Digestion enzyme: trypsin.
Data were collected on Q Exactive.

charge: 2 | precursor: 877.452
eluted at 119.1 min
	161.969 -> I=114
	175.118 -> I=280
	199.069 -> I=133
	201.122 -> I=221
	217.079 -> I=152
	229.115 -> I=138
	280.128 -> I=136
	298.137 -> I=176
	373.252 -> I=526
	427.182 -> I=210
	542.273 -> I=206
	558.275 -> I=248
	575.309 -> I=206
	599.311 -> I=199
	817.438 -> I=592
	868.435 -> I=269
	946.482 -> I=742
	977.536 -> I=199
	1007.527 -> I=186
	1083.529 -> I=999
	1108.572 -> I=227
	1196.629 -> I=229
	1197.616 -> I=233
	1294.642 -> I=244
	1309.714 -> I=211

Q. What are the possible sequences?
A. EVSELLHELESDVVR (confident)

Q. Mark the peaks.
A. 175.118: y1; 373.252: y3; 575.309: y5; 817.438: y7; 946.482: y8; 1083.529: y9; 542.273: y9++; 1196.629: y10; 1309.714: y11; 229.115: b2; 558.275: b5; 298.137: b3-H2O; 427.182: b4-H2O; 201.122: a2; 868.435: precursor-H2O++; 199.069: internal SE-H2O; 217.079: internal SE

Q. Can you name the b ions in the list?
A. b2 and b5.

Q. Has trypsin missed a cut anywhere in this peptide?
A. The peptide contains none.

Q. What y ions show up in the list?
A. y1, y3, y5, y7, y8, y9, y10 and y11.